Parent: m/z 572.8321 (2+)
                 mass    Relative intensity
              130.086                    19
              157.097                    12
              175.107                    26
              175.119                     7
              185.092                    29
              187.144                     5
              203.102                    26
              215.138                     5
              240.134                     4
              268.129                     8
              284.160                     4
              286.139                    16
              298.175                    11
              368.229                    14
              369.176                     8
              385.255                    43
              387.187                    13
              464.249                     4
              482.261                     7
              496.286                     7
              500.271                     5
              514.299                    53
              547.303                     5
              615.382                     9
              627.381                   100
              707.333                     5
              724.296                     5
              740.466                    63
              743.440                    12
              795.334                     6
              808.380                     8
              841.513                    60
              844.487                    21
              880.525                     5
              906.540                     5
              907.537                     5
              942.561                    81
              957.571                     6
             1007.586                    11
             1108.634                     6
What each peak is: 175.12 (y1 +R); 385.26 (y3 +PI); 514.30 (y4 +E); 627.38 (y5 +I); 740.47 (y6 +L); 841.51 (y7 +T); 942.56 (y8 +T); 203.10 (b2 +TT); 368.23 (y3-NH3); 496.29 (y4-H2O); 185.09 (b2-H2O); 286.14 (b3-H2O); 387.19 (b4-H2O); 500.27 (b5-H2O); 175.11 (a2); 187.14 (int. TL-CO); 215.14 (int. TL)
Proposed peptide: TTTTLIEPIR, confident, 99%
Elemental formula: C50H89N13O17; Intensity explained: 75%; Cleavages seen: 7 of 9

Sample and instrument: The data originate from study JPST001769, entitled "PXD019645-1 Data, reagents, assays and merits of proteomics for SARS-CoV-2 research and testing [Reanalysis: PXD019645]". The digesting enzyme was trypsin. Which instrument? Orbitrap Fusion Lumos.